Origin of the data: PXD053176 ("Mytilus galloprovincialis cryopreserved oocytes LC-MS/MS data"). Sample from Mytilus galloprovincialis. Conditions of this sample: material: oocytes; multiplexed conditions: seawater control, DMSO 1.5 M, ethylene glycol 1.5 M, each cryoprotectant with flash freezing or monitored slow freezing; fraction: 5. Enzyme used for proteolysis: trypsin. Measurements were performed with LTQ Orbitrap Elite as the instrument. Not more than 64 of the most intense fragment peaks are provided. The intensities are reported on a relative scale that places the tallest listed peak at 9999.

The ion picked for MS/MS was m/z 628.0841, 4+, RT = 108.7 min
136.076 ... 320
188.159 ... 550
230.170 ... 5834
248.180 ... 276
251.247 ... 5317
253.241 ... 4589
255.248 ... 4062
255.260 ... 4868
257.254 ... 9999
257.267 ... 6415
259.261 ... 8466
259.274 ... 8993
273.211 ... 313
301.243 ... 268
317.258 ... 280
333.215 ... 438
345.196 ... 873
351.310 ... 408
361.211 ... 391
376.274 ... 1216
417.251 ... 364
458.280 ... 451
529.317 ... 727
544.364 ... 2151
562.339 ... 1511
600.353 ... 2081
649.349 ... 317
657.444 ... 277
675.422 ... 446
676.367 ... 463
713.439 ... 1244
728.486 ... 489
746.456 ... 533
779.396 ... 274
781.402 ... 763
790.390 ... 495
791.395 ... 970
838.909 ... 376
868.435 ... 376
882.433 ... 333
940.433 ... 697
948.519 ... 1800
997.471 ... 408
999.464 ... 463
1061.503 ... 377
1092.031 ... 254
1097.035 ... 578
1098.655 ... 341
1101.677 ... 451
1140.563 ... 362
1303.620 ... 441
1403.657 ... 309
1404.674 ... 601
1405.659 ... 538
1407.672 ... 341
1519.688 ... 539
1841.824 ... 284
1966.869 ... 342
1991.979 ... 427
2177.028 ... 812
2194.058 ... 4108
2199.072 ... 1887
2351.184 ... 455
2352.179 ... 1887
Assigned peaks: none made
Rank 1: none found
Measured neutral mass: 2508.307 Da